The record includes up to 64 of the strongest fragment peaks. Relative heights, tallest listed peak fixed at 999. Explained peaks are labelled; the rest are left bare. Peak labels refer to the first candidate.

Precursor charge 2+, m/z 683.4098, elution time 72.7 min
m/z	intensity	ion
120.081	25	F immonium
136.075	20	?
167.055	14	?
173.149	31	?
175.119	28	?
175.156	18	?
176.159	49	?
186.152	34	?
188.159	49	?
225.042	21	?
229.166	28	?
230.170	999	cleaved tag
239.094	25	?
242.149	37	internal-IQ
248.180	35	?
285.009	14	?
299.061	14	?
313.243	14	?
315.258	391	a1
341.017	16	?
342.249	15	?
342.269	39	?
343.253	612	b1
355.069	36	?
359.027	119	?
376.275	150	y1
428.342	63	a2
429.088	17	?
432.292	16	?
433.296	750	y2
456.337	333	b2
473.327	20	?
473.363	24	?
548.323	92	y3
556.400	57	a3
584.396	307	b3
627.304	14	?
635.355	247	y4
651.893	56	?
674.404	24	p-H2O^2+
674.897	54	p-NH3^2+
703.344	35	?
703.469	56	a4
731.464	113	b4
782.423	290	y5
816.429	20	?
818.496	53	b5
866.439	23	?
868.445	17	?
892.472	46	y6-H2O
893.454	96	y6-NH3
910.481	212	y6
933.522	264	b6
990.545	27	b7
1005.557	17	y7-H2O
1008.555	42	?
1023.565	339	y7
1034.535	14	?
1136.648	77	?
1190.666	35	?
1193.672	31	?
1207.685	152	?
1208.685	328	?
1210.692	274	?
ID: (tmt)-IIQFSDGK(tmt) (almost certain, 99%)
Elemental formula: C57[13C]8H106N12[15N]2O17
Calculated mass: 1364.8069 Da
Backbone bonds with an ion: 7 of 7
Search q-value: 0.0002
Species: Drosophila melanogaster

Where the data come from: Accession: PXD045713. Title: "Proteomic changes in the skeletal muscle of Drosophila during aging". Sample species: Drosophila melanogaster. Proteolysis: trypsin. Acquired on Orbitrap Fusion with HCD.